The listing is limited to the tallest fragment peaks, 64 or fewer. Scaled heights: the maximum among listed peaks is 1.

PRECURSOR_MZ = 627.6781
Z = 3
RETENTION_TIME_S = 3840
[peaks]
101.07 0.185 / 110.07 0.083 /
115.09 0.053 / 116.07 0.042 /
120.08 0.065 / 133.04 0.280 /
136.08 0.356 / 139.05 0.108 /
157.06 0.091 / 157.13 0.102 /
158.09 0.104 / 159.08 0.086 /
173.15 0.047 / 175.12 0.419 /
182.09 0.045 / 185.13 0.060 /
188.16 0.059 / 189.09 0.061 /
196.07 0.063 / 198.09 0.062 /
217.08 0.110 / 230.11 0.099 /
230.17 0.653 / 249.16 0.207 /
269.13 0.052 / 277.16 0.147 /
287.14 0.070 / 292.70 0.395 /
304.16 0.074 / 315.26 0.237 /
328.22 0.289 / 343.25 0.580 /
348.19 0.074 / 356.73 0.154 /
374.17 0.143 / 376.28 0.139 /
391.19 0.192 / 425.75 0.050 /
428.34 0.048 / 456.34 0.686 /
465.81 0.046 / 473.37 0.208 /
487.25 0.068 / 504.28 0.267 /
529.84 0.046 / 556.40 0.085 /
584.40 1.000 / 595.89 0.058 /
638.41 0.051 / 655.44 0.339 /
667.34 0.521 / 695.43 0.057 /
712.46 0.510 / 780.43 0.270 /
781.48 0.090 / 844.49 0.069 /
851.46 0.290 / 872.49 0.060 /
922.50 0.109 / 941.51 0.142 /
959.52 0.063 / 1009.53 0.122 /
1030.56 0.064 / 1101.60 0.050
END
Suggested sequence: [TMT6plex]-IIQAGC[Carbamidomethyl]SAAIYLSER (99%)
PTMs: a TMT 6/10/11-plex tag on the N-terminus and carbamidomethylation on C6
Calculated mass: 1880.0029 Da
Error: +5.1 ppm
Explained intensity: 80%
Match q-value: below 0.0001
Source protein: NADPH-dependent 3-demethoxyubiquinone 3-hydroxylase, mitochondrial (Coq7, P97478)
Position in protein: 202-216
Marked peaks:
- b3, 584.40
- b2, 456.34
- intact tag, 230.17
- b1, 343.25
- y5, 667.34
- b5, 712.46
- y1, 175.12
- imm Y, 136.08
- b4, 655.44
- y7, 851.46
- imm C(cam), 133.04
- y6, 780.43
- y4, 504.28
- a1, 315.26
- int. IY-CO, 249.16
- y3, 391.19
- imm Q, 101.07
- int. IY, 277.16
- y3-NH3, 374.17
- b7-H2O, 941.51
- y9, 1009.53
- int. SE, 217.08
- y8, 922.50
- y1-NH3, 158.09
- int. AI-CO, 157.13
- int. SAA, 230.11
- int. SA, 159.08
- a3, 556.40
- y2, 304.16
- int. AIY, 348.19
- y2-NH3, 287.14
- a6, 844.49
- y4-NH3, 487.25
- b8, 1030.56
- b7, 959.52
- int. SE-CO, 189.09
- b6, 872.49
- int. AI, 185.13
- b5-NH3, 695.43
- b4-NH3, 638.41
- b9, 1101.60
- a2, 428.34

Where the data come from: Organism: Mus musculus. Proteomics of mouse muscle with chronic mTORC1 stimulation through muscle-specific Tsc1 deletion, with or without PKB/Akt stimulation, compared with controls. The study tests how mTORC1 drives ubiquitin-proteasome system stimulation and muscle atrophy. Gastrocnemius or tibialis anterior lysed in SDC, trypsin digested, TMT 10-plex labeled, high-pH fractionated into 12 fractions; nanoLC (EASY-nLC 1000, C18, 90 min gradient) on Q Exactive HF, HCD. Sample conditions: material: skeletal muscle. Enzyme used for proteolysis: trypsin. Run on Q Exactive HF.